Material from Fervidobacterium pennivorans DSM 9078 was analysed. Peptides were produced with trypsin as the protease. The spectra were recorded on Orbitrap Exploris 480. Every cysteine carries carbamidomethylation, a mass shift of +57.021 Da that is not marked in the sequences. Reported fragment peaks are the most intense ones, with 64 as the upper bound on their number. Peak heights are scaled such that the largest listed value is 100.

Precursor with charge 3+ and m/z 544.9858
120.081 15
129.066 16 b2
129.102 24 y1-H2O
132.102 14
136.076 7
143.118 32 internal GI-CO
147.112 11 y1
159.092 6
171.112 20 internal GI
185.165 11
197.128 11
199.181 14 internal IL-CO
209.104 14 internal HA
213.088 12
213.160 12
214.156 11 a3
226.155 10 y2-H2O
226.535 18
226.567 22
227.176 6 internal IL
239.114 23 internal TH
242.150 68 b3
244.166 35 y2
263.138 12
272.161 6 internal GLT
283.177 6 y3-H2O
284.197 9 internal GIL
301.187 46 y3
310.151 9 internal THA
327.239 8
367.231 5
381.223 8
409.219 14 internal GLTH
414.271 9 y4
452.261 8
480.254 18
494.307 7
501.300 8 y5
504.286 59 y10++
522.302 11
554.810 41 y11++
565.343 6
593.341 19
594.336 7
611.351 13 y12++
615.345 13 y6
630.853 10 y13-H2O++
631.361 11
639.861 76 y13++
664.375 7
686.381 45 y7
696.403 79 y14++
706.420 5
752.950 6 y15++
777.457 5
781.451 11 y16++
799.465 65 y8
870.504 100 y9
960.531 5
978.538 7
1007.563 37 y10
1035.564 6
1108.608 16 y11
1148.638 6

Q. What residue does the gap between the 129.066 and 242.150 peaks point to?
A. Here the gap is 113.084, a match for leucine or isoleucine (L/I) with its residue mass of 113.084.

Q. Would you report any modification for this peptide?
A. None to report.

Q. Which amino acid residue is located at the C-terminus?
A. Lysine (K)

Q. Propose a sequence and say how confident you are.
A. AGILGLTHALANSLGPK
Confidence in the match: high